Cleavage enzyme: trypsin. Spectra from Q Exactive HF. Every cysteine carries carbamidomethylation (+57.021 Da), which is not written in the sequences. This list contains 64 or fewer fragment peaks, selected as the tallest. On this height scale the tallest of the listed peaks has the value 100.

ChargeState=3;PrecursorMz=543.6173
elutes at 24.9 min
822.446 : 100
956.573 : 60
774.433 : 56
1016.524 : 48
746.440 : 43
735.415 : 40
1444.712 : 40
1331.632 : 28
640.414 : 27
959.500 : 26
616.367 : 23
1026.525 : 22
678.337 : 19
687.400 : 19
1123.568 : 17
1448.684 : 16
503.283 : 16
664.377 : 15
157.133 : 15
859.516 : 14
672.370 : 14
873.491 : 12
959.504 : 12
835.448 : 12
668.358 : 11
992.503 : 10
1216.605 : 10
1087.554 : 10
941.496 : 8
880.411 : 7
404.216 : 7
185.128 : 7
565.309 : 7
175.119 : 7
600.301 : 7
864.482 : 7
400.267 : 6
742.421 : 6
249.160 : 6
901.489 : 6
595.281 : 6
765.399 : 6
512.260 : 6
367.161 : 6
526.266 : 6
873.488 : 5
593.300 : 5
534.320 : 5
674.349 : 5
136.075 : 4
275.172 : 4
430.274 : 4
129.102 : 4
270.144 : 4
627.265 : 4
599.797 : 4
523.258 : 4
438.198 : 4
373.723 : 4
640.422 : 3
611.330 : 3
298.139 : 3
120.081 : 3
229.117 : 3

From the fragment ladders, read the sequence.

The precursor appears at m/z 543.6173 with charge 3+; its neutral mass is 1627.830 Da.

Beginning at water plus a proton (19.018), read the y ions from the C-terminus:
y1 175.119: +156.101 = R
y? 565.309: +390.190 = an unassigned stretch
y? 664.377: +99.068 = V
y? 735.415: +71.038 = A
y? 822.446: +87.031 = S
y? 959.504: +137.058 = H
y? 1016.524: +57.020 = G
y? 1087.554: +71.030 = A
y? 1216.605: +129.051 = E
y? 1331.632: +115.027 = D
y? 1444.712: +113.080 = L/I
Intact peptide (MH+) less the final y ion: 184.13 = possibly A + L/I

These singly charged ions give only part of the sequence: <gap 184.13>LDEAGHSAV<gap 390.190>R. Any L could be I.

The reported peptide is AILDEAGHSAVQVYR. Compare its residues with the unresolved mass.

The gap of 184.13 is AI, calculated 184.121.
The gap of 390.190 is QVY, calculated 390.190.
The whole peptide comes to 1627.832 Da, against 1627.830 measured.

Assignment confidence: secure
Explained peaks:
136.075 → imm. Y
157.133 → a2
175.119 → y1
185.128 → b2
565.309 → y4
599.797 → y11-H2O^2
664.377 → y5
735.415 → y6
822.446 → y7
941.496 → y8-H2O
959.504 → y8
1016.524 → y9
1087.554 → y10
1216.605 → y11
1331.632 → y12
1444.712 → y13